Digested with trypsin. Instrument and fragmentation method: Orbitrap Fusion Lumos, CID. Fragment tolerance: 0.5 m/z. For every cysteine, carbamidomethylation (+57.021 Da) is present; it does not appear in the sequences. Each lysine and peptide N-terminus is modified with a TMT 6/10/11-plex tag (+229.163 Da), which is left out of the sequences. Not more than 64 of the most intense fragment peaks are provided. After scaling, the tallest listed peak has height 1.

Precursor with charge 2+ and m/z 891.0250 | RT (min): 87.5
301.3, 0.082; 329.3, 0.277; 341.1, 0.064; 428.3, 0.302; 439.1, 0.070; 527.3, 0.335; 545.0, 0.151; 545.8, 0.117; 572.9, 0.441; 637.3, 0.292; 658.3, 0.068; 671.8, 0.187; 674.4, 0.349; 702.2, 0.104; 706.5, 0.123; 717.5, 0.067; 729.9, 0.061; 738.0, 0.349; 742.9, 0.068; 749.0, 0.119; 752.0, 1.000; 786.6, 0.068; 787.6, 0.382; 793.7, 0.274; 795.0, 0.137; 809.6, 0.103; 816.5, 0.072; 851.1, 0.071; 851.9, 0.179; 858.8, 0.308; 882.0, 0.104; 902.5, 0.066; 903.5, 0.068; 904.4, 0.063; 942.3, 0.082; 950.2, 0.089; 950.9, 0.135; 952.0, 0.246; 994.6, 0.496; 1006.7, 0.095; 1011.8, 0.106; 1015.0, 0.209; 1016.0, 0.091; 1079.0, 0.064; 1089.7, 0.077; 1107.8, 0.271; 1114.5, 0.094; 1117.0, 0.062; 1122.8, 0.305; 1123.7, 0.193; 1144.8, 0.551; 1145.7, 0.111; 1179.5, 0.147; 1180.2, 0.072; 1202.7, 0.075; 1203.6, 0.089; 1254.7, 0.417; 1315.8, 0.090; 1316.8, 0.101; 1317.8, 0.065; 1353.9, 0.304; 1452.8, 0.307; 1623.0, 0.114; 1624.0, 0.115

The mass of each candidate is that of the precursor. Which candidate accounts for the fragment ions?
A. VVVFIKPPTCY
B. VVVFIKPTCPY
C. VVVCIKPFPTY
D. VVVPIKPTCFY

Answer: B
Matching b and y ions: 13 for A, 16 for B, 6 for C and 7 for D.

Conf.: near certain, 99%
Peaks accounted for:
301.3 a1
329.3 b1
428.3 b2
439.1 y3
527.3 b3
572.9 b6(2+)
637.3 y5
674.4 b4
752.0 b9(2+)
787.6 b5
882.0 p-H2O(2+)
994.6 y6
1089.7 y7-H2O
1107.8 y7
1144.8 b6
1145.7 b6 isotope
1254.7 y8
1353.9 y9
1452.8 y10